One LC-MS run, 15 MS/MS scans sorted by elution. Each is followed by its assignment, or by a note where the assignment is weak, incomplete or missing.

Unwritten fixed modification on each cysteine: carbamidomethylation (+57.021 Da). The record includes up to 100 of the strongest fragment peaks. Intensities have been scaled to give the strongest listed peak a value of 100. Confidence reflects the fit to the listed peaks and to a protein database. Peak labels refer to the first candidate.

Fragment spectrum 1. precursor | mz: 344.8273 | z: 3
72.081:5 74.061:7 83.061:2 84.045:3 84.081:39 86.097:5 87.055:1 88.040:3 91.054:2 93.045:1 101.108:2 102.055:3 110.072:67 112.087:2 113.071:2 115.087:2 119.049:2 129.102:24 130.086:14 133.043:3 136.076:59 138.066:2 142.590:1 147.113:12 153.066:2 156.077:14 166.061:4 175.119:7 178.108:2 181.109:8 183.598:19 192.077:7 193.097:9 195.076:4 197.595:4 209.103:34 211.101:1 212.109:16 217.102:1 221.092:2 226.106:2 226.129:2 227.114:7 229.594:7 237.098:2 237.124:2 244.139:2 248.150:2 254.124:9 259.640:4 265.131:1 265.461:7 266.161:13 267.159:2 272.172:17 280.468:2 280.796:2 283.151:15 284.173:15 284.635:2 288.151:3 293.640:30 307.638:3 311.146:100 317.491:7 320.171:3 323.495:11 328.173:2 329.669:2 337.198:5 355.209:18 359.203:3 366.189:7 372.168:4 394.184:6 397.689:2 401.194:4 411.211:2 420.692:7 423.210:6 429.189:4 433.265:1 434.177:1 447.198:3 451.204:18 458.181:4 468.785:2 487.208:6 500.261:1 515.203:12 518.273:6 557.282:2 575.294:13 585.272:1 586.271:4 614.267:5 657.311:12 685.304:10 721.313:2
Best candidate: unassigned
Measured neutral mass: 1031.460 Da

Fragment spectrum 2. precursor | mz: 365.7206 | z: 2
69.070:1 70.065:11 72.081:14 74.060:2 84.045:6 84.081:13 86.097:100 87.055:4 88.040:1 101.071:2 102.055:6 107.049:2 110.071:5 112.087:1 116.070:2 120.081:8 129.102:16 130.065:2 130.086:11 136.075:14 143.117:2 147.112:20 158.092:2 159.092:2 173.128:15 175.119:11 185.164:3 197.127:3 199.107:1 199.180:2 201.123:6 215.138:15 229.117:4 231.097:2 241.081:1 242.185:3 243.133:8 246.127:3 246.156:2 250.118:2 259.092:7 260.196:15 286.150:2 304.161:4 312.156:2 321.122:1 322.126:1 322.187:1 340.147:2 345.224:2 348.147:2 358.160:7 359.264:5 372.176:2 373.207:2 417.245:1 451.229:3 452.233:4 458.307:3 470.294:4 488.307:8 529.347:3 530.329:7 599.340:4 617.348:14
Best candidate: unknown
Measured neutral mass: 729.427 Da

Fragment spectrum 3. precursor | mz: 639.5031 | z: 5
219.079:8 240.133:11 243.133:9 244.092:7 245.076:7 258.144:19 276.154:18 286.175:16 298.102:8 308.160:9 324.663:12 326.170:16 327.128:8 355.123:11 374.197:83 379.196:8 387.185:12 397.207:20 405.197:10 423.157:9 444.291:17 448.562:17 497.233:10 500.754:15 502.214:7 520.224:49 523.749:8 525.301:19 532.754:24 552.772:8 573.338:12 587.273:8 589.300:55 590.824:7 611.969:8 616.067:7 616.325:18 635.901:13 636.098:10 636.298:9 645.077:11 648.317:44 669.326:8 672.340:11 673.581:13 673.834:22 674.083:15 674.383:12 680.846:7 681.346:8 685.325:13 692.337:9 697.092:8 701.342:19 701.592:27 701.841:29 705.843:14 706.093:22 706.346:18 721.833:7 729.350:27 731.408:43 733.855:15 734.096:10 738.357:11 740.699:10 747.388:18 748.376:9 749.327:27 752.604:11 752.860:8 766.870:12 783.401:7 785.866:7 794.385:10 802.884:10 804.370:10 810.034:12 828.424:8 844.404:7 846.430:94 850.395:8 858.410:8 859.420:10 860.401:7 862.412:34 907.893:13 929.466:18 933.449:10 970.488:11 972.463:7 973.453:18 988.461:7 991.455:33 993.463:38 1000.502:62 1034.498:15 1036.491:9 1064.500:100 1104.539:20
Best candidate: no confident match
Measured neutral mass: 3192.479 Da
A peptide near this m/z would explain some peaks: EITALCPPTM[Oxidation]K (2+), giving b2 = 243.133, y5 = 589.300, y6 = 749.327, y7 = 862.412, y8 = 933.449, y9 = 1034.498

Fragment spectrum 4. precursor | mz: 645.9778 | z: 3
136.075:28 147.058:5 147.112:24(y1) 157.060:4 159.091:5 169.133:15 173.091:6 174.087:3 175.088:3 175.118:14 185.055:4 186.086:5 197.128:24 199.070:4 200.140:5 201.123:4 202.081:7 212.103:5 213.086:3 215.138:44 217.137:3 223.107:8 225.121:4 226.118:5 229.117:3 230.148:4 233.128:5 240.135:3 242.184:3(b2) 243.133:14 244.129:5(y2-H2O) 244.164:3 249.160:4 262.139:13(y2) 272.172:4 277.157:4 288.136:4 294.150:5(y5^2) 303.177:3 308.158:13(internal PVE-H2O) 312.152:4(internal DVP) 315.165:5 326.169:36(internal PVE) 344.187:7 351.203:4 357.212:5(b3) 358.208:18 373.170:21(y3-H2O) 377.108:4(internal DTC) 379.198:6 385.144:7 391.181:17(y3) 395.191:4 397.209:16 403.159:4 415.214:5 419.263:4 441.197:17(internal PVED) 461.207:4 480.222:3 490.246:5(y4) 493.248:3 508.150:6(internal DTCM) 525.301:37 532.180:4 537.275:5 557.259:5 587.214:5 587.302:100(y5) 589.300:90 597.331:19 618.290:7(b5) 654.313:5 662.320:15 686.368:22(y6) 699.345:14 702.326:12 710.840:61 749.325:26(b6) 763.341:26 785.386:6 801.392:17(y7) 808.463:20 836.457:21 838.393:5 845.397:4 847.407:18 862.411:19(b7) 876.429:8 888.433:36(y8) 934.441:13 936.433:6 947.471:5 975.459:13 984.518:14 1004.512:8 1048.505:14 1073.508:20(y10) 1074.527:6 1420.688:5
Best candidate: LKDTCMIGQSDVPVEDK as its M+1 isotope
How sure: 90%
Other possibilities: n/a
Modifications: only the fixed ones
Measured neutral mass: 1934.912 Da (M+1 peak)
Order not fixed by the main ion series: L1-K2, T4-C5, G8-Q9

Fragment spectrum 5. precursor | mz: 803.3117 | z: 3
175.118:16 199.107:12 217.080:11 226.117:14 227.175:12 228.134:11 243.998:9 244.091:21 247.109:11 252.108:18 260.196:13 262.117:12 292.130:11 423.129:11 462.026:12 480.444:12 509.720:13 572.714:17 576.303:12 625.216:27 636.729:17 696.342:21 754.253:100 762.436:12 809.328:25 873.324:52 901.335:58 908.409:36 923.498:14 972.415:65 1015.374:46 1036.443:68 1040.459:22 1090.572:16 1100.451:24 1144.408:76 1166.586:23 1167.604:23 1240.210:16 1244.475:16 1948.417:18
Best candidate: unassigned
Measured neutral mass: 2406.913 Da

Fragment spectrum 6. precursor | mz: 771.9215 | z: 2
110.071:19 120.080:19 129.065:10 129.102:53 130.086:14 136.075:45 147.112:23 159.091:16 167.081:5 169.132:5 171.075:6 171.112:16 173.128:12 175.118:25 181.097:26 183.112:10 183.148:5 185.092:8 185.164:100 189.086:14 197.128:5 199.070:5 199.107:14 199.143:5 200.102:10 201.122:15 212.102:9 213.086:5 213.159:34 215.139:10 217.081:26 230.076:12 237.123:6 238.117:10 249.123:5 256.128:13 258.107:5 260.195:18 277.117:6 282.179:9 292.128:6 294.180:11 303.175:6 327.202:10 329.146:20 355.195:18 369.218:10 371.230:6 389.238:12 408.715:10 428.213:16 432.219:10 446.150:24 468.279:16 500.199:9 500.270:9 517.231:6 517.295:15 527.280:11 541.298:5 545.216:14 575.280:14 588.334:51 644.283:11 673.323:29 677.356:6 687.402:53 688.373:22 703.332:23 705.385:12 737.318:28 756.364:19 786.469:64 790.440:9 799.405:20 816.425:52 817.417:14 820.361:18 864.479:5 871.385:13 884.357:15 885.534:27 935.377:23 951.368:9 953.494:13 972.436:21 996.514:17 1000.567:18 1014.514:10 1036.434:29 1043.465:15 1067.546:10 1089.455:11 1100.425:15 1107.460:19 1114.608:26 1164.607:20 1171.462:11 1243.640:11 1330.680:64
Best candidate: unknown
Measured neutral mass: 1541.828 Da

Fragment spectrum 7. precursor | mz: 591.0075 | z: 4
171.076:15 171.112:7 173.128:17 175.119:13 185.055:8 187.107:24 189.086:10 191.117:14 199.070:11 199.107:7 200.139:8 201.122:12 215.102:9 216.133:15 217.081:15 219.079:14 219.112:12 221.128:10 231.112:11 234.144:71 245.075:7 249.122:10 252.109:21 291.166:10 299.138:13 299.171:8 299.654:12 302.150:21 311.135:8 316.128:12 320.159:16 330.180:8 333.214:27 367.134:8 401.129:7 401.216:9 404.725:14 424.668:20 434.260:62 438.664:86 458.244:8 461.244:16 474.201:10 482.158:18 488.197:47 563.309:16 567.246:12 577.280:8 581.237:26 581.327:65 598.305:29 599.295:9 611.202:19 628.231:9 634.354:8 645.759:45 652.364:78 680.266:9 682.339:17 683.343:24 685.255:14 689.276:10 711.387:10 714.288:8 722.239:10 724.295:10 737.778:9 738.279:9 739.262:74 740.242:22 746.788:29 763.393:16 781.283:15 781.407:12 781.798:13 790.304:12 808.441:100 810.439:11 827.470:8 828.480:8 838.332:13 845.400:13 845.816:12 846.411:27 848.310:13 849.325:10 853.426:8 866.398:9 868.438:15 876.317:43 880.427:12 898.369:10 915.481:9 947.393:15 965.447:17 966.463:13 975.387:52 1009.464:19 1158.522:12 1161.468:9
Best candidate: no peptide assigned
Measured neutral mass: 2360.001 Da
A peptide near this m/z would explain some peaks: HNDDEQHVWESDSEAFTVSK (4+), giving y2 = 234.144, b2 = 252.109, y3 = 333.214, b3 = 367.134, y4 = 434.260, y5 = 581.327, b5 = 611.202, y6 = 652.364, b6 = 739.262, y7 = 781.407, y8 = 868.438, b7 = 876.317, b8 = 975.387, b9 = 1161.468

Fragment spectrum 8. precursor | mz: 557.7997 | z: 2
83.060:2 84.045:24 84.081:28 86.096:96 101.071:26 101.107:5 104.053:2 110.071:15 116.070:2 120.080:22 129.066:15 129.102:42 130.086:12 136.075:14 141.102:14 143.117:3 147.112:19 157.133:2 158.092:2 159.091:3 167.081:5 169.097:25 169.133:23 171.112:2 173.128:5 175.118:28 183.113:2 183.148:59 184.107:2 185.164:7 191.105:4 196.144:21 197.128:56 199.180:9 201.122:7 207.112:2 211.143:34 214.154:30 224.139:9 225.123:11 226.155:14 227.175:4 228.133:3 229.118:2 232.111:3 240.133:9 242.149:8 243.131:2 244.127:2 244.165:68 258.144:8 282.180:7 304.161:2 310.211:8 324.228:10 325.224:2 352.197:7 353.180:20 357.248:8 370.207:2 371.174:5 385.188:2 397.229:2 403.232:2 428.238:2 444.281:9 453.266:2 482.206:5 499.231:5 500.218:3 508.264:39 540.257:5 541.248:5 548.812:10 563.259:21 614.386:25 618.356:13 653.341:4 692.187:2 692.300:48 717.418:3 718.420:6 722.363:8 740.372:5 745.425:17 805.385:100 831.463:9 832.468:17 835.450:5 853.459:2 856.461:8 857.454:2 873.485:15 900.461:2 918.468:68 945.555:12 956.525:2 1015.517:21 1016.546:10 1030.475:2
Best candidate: unknown
Measured neutral mass: 1113.585 Da

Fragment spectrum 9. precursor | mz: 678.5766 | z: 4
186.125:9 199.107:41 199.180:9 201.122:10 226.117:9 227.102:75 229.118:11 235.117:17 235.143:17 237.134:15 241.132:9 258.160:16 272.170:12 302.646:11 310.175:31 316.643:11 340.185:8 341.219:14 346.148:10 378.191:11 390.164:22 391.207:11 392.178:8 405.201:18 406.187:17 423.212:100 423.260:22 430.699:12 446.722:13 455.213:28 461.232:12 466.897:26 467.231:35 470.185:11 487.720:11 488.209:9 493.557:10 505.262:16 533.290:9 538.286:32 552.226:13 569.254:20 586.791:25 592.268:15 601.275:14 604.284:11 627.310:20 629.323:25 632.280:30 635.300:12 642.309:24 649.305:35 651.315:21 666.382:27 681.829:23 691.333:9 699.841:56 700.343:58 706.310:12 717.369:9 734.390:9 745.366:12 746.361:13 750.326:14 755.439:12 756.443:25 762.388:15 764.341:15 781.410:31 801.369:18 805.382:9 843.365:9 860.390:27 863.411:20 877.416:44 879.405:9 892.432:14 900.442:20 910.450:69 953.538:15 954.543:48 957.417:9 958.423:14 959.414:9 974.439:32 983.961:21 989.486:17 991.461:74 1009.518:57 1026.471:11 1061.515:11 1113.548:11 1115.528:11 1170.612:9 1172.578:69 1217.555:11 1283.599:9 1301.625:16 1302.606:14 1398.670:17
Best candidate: none found
Measured neutral mass: 2710.277 Da

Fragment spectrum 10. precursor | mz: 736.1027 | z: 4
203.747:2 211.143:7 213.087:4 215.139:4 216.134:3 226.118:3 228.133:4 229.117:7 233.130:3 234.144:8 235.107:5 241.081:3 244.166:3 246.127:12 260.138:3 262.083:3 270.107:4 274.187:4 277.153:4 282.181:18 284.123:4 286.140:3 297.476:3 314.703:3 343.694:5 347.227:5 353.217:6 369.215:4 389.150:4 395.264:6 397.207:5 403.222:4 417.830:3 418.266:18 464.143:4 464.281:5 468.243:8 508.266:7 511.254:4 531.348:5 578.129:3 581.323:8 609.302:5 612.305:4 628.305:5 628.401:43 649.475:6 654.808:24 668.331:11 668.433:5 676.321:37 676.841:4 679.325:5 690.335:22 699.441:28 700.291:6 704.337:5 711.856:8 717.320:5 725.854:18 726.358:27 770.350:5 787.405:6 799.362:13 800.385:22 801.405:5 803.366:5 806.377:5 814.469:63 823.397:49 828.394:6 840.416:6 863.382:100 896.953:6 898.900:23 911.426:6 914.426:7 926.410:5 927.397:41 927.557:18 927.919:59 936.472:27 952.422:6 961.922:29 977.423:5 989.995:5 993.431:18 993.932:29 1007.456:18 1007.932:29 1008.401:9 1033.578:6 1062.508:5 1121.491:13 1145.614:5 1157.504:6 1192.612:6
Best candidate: none found
Measured neutral mass: 2940.382 Da

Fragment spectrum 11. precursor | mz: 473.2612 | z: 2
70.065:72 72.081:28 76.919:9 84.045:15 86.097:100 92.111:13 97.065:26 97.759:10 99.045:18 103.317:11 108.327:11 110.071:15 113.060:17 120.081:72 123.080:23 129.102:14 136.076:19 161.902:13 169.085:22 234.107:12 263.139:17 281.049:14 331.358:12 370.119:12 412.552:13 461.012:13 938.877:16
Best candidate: no reliable match
Measured neutral mass: 944.508 Da

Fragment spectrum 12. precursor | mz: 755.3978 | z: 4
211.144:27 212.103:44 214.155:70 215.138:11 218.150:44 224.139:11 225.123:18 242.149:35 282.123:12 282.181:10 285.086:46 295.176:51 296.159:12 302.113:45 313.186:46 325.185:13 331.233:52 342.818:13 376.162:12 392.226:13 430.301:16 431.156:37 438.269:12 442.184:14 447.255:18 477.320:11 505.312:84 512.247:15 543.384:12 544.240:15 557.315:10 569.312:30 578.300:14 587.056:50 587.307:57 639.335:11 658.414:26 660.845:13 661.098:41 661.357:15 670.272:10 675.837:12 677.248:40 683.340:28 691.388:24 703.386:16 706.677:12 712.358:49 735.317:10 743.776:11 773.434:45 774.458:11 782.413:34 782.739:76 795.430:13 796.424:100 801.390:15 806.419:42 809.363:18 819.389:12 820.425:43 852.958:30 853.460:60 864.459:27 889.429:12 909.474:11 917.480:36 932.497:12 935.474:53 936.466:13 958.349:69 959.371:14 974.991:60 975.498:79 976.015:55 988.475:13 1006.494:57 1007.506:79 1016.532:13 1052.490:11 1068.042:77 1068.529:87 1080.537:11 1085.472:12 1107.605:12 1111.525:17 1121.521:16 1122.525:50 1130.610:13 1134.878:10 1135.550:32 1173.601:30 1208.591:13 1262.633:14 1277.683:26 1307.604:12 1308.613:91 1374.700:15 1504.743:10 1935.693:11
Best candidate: unknown
Measured neutral mass: 3017.562 Da

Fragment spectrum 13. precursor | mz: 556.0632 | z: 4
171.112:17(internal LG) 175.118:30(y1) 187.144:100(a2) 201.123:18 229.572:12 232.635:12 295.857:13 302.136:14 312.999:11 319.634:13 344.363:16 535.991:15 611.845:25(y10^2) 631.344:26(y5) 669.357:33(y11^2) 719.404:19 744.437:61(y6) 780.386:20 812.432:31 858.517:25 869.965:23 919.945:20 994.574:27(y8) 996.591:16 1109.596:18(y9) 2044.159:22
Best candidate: TLGLVDSVVDIDHLLQEAKR
How sure: 90%
Other possibilities: n/a
Modifications: none
Measured neutral mass: 2220.224 Da
Order not fixed by the main ion series: T1-V9, H13-L14, Q16-K19

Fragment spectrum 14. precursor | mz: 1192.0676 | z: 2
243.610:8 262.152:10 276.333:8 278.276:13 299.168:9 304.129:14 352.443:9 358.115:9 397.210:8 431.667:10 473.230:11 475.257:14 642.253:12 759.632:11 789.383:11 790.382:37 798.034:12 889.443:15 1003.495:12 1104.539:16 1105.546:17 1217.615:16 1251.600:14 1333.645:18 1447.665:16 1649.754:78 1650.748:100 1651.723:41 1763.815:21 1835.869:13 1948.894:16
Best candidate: unassigned
Measured neutral mass: 2382.121 Da

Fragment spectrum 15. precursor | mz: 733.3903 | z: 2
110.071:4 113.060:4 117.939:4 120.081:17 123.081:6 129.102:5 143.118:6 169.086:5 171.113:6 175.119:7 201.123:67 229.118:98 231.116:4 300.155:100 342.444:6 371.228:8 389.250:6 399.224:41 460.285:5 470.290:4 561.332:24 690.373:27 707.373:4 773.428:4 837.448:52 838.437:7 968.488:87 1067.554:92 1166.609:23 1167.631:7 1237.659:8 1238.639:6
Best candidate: unassigned
Measured neutral mass: 1464.766 Da

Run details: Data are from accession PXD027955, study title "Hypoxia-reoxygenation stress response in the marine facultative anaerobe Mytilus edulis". organism=Mytilus edulis. Conditions of this sample: material: digestive gland mitochondria; extract: phosphoprotein enrichment; treatment: normoxic control. The peptides come from proteins digested with trypsin. Which instrument? Q Exactive.